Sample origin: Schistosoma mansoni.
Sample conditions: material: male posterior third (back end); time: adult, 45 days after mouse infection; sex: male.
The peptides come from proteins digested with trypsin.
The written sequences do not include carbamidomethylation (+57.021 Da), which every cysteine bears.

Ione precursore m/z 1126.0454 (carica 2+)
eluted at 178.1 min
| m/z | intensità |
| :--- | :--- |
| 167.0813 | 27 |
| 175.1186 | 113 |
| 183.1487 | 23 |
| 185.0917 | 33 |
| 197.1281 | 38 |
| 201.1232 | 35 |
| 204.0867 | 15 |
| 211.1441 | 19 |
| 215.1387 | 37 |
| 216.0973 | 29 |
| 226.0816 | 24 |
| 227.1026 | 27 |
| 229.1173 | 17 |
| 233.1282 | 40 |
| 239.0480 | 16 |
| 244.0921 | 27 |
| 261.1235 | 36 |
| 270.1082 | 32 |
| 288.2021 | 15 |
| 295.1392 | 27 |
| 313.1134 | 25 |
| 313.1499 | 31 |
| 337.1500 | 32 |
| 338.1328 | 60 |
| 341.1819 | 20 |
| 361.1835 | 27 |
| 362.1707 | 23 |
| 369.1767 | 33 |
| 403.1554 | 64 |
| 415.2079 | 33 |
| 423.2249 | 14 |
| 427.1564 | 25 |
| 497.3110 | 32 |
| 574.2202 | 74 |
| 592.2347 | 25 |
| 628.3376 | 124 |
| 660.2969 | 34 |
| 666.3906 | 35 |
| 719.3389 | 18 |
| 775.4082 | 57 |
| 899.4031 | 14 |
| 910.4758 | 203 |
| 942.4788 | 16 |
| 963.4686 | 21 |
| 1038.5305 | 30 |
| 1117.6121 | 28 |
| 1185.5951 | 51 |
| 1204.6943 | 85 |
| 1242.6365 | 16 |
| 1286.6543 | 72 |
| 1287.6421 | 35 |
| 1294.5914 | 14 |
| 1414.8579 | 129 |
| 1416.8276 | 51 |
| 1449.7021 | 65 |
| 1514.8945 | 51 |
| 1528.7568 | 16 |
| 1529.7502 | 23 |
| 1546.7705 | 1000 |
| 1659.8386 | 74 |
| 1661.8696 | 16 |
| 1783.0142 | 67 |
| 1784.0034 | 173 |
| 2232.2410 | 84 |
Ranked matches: {"ENSNFLPYTFQPSQFYLR": "very strong"}
Formula: C106H147N25O30; Calculated monoisotopic mass: 2250.0746 Da; Error: +0.7 ppm; Explained intensity: 57%; Cleavages seen: 10 of 17; Stretches of unproven order: E1-N2, S3-F5, P12-Y16
Explained peaks:
m/z 175.1186: y1
m/z 288.2021: y2
m/z 910.4758: y7
m/z 1038.5305: y8
m/z 1185.5951: y9
m/z 1286.6543: y10
m/z 1449.7021: y11
m/z 1546.7705: y12
m/z 1659.8386: y13
m/z 244.0921: b2
m/z 592.2347: b5
m/z 1528.7568: y12-H2O
m/z 1529.7502: y12-NH3
m/z 226.0816: b2-H2O
m/z 313.1134: b3-H2O
m/z 427.1564: b4-H2O
m/z 574.2202: b5-H2O
m/z 216.0973: a2
m/z 167.0813: internal-PS-H2O
m/z 183.1487: internal-LP-CO
m/z 185.0917: internal-PS
m/z 211.1441: internal-LP
m/z 233.1282: internal-PY-CO
m/z 261.1235: internal-PY
m/z 295.1392: internal-QPS-H2O
m/z 313.1499: internal-QPS
m/z 362.1707: internal-PYT